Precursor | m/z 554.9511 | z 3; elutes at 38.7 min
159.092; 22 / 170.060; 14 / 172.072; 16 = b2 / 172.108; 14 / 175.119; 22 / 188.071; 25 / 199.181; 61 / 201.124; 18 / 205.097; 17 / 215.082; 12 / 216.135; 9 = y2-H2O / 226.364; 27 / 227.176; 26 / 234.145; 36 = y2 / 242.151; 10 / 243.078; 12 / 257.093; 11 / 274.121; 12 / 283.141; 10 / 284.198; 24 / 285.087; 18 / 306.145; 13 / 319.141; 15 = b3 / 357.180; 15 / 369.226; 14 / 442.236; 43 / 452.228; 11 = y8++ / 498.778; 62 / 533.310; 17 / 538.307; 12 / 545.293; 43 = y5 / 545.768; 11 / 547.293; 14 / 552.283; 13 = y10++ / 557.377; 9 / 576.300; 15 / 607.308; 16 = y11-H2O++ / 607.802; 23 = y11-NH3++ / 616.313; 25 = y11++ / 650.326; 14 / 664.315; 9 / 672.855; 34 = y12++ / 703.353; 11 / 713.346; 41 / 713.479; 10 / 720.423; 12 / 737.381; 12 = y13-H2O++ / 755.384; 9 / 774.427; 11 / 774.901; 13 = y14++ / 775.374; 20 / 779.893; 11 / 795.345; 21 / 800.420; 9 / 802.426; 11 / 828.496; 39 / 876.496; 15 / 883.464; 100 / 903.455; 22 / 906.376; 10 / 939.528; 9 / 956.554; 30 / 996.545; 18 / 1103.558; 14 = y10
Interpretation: NGFIQSLKDDPS(fo)VSK (0.85)
Formula: C72H115N19O26
Mass error: +3.2 ppm
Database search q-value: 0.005
Residues the ladder does not order: S6-L7, K8-D10, P11-V13, S14-K15

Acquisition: The sample analysed here came from Homo sapiens. Sample details: strain: MCF7; material: cells; extract: pan-14-3-3 immunoprecipitation. Digested with trypsin. The mass spectrometer used was Orbitrap Exploris 480, with HCD as the fragmentation method.